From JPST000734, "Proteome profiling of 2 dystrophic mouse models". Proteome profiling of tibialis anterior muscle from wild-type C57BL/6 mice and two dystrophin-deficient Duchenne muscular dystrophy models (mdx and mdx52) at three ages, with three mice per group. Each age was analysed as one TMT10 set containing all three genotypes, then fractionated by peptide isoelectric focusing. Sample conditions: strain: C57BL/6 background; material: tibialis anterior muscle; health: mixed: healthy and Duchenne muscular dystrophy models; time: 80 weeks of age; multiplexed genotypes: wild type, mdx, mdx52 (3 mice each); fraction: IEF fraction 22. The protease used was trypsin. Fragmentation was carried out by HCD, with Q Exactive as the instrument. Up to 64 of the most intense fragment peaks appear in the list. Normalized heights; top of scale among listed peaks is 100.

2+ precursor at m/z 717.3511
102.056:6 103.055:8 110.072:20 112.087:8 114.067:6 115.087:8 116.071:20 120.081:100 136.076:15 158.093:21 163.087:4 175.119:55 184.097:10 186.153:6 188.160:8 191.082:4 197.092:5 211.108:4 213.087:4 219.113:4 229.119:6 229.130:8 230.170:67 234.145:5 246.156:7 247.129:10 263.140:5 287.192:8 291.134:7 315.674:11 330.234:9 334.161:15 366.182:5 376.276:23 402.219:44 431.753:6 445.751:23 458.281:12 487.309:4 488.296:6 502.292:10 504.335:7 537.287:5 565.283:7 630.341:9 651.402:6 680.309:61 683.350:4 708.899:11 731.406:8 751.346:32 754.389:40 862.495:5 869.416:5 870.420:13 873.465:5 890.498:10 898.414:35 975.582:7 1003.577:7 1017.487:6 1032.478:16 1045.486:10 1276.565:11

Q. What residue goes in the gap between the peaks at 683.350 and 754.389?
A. A difference of 71.039 is observed; it matches alanine (A), residue mass 71.037.

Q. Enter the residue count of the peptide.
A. 10 residues long.

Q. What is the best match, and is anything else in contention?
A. [TMT6plex]-GDYDAFFE[Methyl]AR
P(correct): 0.90

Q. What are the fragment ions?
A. 112.087 imm R-NH3, 120.081 imm F, 136.076 imm Y, 158.093 y1-NH3, 175.119 y1, 219.113 AF internal, 229.130 y2-NH3, 230.170 tag ion, 246.156 y2, 263.140 FE[Methyl]-CO internal, 287.192 b1, 291.134 FE[Methyl] internal, 366.182 AFF internal, 402.219 b2, 537.287 a3, 565.283 b3, 680.309 b4, 683.350 y5, 751.346 b5, 754.389 y6, 869.416 y7, 870.420 a6, 898.414 b6, 1017.487 a7, 1032.478 y8, 1045.486 b7

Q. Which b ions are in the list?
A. b1, b2, b3, b4, b5, b6 and b7.

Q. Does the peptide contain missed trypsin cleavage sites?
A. None were missed.